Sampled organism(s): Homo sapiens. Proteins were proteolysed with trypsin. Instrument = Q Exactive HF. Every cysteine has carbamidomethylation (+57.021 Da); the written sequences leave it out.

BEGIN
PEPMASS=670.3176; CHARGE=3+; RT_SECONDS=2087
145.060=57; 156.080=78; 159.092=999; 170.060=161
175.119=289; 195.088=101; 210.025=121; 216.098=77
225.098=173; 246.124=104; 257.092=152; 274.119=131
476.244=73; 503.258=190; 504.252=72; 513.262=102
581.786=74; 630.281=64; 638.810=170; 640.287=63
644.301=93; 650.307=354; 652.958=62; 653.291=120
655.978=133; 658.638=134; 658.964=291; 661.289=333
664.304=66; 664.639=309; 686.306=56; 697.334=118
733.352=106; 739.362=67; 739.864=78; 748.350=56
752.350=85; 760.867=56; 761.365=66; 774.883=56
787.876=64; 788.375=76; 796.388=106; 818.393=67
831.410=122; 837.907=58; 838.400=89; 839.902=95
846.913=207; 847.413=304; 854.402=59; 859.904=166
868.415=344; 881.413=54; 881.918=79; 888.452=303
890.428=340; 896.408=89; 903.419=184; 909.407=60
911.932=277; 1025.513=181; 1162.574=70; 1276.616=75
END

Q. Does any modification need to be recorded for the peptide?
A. Yep: citrullination on R7.

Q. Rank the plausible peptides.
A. WSGSASR[Deamidated]NHHGSAQEQLR (confidence 90%)

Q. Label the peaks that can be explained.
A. imm. W at 159.092, y(16)(2+) at 868.415, p-NH3(3+) at 664.639, y(8) at 888.452, y(1) at 175.119, y(17)(2+) at 911.932, y(17)-NH3(2+) at 903.419, y(9) at 1025.513, y(11)(2+) at 638.810, y(16)-NH3(2+) at 859.904, b(2) at 274.119, y(14)(2+) at 796.388, a(2) at 246.124, y(9)(2+) at 513.262, internal HG at 195.088, y(15)(2+) at 839.902, y(13)-NH3(2+) at 752.350, internal GSA at 216.098, y(14)-NH3(2+) M+1 at 788.375, y(11) at 1276.616, y(10)(2+) at 581.786, y(9)-H2O(2+) at 504.252, y(10) at 1162.574, y(13)(2+) M+1 at 761.365, y(14)-NH3(2+) at 787.876, b(17)-NH3(2+) at 909.407, internal SG at 145.060, y(13)(2+) at 760.867

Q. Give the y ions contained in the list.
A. y1, y8, y9, y10, y11, y13, y14, y15, y16 and y17.

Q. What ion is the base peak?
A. Identity of m/z 159.092: imm. W - the immonium ion of tryptophan.